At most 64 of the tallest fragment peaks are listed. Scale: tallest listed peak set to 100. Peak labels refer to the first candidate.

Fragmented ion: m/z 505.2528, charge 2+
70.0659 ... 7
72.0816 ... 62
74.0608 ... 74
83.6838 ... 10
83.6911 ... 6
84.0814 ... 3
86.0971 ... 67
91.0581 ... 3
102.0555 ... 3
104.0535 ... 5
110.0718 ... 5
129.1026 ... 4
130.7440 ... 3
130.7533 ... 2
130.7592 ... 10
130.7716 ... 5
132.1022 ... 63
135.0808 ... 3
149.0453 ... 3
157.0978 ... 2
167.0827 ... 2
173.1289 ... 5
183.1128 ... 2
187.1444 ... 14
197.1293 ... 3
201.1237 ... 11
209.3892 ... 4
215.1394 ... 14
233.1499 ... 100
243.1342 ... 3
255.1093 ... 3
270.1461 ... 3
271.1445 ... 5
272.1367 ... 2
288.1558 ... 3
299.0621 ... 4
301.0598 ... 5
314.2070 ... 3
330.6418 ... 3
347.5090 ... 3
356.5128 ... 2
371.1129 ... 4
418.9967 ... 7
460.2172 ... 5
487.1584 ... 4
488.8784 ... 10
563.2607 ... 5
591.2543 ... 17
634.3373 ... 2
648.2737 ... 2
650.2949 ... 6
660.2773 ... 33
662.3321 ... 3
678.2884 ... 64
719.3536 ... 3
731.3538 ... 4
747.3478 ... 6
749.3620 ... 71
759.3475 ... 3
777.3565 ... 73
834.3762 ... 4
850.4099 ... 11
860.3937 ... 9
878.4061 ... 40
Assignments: y1 132.1022, y2 233.1499, b2 272.1367, b4 460.2172, b5 591.2543, b6 678.2884, b7 777.3565, b8 878.4061, y2-H2O 215.1394, y3-H2O 314.2070, b2-NH3 255.1093, b6-H2O 660.2773, b6-H2O^2 330.6418, b7-H2O 759.3475, b8-H2O 860.3937, a5 563.2607, a6 650.2949, a7 749.3620, a8 850.4099, int. VT-CO 173.1289, int. VT-H2O 183.1128, int. VT 201.1237, int. SVT-H2O 270.1461, int. SVT 288.1558, imm V 72.0816, imm T 74.0608, imm L/I 86.0971, imm M 104.0535
Best match: DRTSMSVTL
Confidence in the match: high, 95%
Chemical formula: C40H72N12O16S; Calculated mass: 1008.4910 Da; Mass error: +0.1 ppm; Bonds covered: 6 of 8; Protein match: Inositol polyphosphate 4-phosphatase type II (INPP4B, O15327); Protein's organism: Homo sapiens; Measured neutral mass: 1008.491 Da

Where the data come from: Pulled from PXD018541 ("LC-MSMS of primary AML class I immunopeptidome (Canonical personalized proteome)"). The sample analysed here came from Homo sapiens. The sample: material: leukemic blasts; clinical group: acute myeloid leukemia; extract: MHC class I peptides. No enzymatic digestion preceded the measurement of these peptides. Data were collected on Q Exactive HF.